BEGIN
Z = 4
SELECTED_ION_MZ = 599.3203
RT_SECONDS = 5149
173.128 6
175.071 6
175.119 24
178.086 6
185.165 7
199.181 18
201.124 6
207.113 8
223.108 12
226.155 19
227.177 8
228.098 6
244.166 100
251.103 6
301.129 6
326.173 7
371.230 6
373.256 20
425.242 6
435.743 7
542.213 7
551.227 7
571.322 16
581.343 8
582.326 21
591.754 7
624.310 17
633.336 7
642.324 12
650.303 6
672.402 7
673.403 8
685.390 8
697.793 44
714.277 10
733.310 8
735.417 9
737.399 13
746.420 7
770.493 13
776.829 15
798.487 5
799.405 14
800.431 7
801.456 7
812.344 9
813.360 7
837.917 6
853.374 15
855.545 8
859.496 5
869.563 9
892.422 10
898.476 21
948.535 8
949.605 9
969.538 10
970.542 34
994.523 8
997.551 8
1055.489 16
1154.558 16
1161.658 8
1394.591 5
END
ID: YSILHANVVVYSYHYLLDPK
Confidence in the match: 0.90
Other candidates: none in contention
Formula: C115H168N26O30
Theoretical neutral mass: 2393.2420 Da
Backbone bonds with an ion: 5 of 19
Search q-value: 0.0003
Protein's organism: Homo sapiens
Residues whose order the peaks leave open: Y1-S2, I3-N7, V10-D18, P19-K20
Labelled peaks:
223.108  a2
226.155  y2-H2O
244.166  y2
251.103  b2
326.173  internal LDP
551.227  internal YSYH
799.405  b7
898.476  b8
997.551  b9

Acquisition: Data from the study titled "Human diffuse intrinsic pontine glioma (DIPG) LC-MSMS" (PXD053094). The specimen is from Homo sapiens. Conditions of this sample: material: anti-Flag immunoprecipitate from whole-cell lysate; extract: Flag affinity pull-down, SDS-PAGE gel bands. The proteins had been digested by trypsin. Instrument: Q Exactive HF; fragmentation: HCD.